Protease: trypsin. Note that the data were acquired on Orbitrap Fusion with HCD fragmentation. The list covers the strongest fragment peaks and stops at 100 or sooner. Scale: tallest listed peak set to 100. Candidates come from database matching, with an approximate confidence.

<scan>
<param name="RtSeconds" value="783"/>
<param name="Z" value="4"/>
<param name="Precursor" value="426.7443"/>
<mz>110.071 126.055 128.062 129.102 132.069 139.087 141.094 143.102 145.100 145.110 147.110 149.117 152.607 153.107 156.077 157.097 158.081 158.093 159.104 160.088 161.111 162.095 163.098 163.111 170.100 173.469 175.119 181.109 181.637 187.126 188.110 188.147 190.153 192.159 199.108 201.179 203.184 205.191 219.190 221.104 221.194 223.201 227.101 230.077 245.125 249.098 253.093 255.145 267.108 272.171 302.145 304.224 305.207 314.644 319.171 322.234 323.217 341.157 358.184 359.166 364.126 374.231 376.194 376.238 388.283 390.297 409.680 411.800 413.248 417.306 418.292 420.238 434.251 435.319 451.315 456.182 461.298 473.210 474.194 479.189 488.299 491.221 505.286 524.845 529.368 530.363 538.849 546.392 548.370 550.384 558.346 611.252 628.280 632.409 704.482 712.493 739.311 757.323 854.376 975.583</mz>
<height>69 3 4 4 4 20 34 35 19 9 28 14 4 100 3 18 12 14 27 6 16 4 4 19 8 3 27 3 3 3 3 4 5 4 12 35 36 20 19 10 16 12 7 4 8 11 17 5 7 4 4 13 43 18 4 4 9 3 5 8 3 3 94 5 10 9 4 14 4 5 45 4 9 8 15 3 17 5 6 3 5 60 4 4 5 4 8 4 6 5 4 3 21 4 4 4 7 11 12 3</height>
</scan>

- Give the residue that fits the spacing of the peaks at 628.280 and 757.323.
  A residue mass of 129.043, that of glutamate (E), matches the observed gap of 129.043.

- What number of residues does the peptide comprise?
  The peptide has 10 residues.

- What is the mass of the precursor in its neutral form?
  First m/z − 1.00728, then × 4: 1702.948 Da.

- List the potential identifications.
  [+304.2054]-LK[+304.2054]PEHDGGSR (0.99)

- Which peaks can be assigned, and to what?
  H immonium at 110.07, y1-NH3 at 158.09, y3++ at 160.09, y1 at 175.12, internal DGG at 230.08, y2-NH3 at 245.13, y3-NH3 at 302.15, y6++ at 314.64, y3 at 319.17, y4-H2O at 358.18, y4-NH3 at 359.17, y4 at 376.19, y5-H2O at 473.21, y5-NH3 at 474.19, internal PEHD at 479.19, y5 at 491.22, b4++ at 538.85, y6-NH3 at 611.25, y6 at 628.28, y7-H2O at 739.31, y7 at 757.32, y8 at 854.38

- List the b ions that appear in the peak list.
  b4.

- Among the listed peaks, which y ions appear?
  y1, y3, y4, y5, y6, y7 and y8.

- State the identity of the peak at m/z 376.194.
  Peak m/z 376.194 -> y4: the last 4 residues (GGSR), charge 1+.